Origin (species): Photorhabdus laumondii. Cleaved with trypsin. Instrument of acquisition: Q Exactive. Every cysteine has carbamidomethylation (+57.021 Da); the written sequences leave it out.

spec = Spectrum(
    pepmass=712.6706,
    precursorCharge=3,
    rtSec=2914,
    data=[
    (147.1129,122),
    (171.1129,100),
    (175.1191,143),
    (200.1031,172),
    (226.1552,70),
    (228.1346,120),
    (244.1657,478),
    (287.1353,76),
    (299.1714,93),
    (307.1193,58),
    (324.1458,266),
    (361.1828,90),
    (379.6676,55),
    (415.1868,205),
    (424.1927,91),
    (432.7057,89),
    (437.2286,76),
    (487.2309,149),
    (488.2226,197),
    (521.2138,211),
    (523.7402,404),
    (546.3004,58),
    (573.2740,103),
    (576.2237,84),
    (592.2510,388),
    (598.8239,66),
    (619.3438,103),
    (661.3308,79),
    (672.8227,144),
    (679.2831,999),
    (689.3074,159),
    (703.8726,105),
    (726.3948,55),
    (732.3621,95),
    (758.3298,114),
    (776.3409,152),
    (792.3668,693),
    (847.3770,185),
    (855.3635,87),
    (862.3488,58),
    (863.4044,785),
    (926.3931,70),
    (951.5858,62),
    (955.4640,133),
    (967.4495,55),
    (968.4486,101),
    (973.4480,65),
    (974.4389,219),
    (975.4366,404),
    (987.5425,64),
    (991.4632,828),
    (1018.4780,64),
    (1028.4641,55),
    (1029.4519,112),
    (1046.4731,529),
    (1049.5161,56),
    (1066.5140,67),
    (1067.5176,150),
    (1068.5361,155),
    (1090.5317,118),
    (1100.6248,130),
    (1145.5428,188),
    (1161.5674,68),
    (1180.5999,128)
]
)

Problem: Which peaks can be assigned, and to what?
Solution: 171.11 [AV internal]; 175.12 [y1+]; 200.10 [AQ internal]; 228.13 [VQ internal]; 287.14 [y2-NH3+]; 299.17 [QAV internal]; 361.18 [y3+]; 487.23 [y9-H2O++]; 521.21 [y4+]; 576.22 [PNCGF internal]; 592.25 [y5+]; 679.28 [y6+]; 689.31 [b6+]; 758.33 [b7-H2O+]; 776.34 [b7+]; 792.37 [y7+]; 847.38 [b8+]; 863.40 [y8+]; 973.45 [y9-H2O+]; 974.44 [y9-NH3+]; 975.44 [b9+]; 991.46 [y9+]; 1018.48 [a10+]; 1028.46 [b10-H2O+]; 1029.45 [b10-NH3+]; 1046.47 [b10+]; 1090.53 [y10+]; 1145.54 [b11+]; 1161.57 [y11+]

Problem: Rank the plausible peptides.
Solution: LPNCGFSAQAVQALSACGER [95%]

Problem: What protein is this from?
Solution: Glutaredoxin (GPY51_02095, A0A6L9JLU1), residues 27 to 46.

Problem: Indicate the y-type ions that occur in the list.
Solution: y1, y3, y4, y5, y6, y7, y8, y9, y10 and y11.